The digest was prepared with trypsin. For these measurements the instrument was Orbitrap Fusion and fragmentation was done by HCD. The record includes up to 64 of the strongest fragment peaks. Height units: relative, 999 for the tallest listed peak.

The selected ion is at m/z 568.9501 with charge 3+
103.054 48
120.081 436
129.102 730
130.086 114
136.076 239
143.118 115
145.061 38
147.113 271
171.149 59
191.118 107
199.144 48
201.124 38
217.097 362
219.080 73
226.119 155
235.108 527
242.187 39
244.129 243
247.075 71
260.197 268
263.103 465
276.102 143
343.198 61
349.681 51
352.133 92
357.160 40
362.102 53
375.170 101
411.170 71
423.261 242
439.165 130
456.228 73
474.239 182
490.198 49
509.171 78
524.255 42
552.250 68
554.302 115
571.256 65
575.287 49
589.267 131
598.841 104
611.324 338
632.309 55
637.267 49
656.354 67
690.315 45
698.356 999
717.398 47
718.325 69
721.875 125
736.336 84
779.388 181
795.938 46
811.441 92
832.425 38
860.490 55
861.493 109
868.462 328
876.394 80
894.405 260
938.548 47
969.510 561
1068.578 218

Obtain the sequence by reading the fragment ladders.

The precursor, m/z 568.9501 with charge state 3+, has neutral mass 1703.828 Da.

The y series goes from the C-terminus, and its starting value is water plus a proton (19.018):
y1 147.113: +128.095 = K
y2 260.197: +113.084 = L/I
y3 423.261: +163.064 = Y
y4 554.302: +131.041 = M
y5 611.324: +57.022 = G
y6 698.356: +87.032 = S
y7 811.441: +113.085 = L/I
y8 868.462: +57.021 = G
y9 969.510: +101.048 = T
y10 1068.578: +99.068 = V
Spacing between the final y ion and MH+: 636.26 = residues not identified by this step

b-ion ladder, read starting at the N-terminus, from a single proton (1.007):
b2 263.103: +262.096 = a mass that would fit D + F, or M + M
b4 509.171: +246.068 = a mass that would fit D + M
b5 637.267: +128.096 = K
b6 736.336: +99.069 = V
b8 894.405: +158.069 = a mass that would fit A + S, or G + T

Together the steps give <gap 262.096><gap 246.068>KVTGLSGMYLK, with each open stretch written as its mass. Read L as L or I.

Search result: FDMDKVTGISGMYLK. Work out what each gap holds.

Gap 262.096 -> FD (262.095)
Gap 246.068 -> MD (246.067)
Its calculated mass is 1703.826 Da, and the precursor gives 1703.828.

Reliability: near certain, 99%
Peak annotations:
y6 698.356
y1-H2O 129.102
y9 969.510
a2 235.108
b2 263.103
Imm-F 120.081
y5 611.324
y8 868.462
y1 147.113
y2 260.197
b8 894.405
int DK 244.129
y3 423.261
Imm-Y 136.076
y10 1068.578
int MDKV 474.239
y14++ 779.388
int SGM 276.102
int SGMY 439.165
y13++ 721.875
y4 554.302
y1-NH3 130.086
y11++ 598.841
int MDK 375.170
y7 811.441
int GMY 352.133
b6 736.336
b8-H2O 876.394
b4 509.171
int DM-CO 219.080
int DM 247.075
b6-H2O 718.325
y12++ 656.354
int DKV 343.198
int DMD 362.102
y6++ 349.681
int DMDK 490.198
b5 637.267
y2-H2O 242.187
int VT 201.124
int SG 145.061